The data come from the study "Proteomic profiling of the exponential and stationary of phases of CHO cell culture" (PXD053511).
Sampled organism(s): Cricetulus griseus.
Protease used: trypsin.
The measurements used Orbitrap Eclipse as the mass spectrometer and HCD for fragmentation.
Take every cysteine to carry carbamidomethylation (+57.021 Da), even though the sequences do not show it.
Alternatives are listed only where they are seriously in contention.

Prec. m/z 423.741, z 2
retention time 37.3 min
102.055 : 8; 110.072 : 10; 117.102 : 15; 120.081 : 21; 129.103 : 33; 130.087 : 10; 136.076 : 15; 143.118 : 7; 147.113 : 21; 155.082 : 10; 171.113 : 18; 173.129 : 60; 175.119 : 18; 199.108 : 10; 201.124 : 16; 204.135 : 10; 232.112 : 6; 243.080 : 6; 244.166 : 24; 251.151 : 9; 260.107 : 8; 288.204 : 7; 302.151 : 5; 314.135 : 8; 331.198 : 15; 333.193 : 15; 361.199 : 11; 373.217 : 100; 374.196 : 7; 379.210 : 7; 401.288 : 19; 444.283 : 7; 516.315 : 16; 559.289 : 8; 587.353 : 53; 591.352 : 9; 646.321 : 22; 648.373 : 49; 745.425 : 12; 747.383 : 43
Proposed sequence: TPGFISPK
Estimated probability: 0.99
Could also be: -
Modified residues: none
Formula: C40H63N9O11
Calculated monoisotopic mass: 845.4647 Da
Matched intensity: 45%
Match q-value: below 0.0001
Precursor neutral mass: 845.467 Da
Assigned peaks: [(120.081, "imm F"), (129.103, "y1-H2O"), (130.087, "y1-NH3"), (147.113, "y1"), (171.113, "a2"), (199.108, "b2"), (244.166, "y2"), (302.151, "int(PGF)"), (331.198, "y3"), (373.217, "y7^2"), (444.283, "y4"), (591.352, "y5"), (648.373, "y6"), (745.425, "y7")]
Further peaks fit a co-eluting peptide: VCADLIR/2 at m/z 423.73, with y1 175.119, b2 260.107, y2 288.204, y3 401.288, y4 516.315, y5 587.353, y6 747.383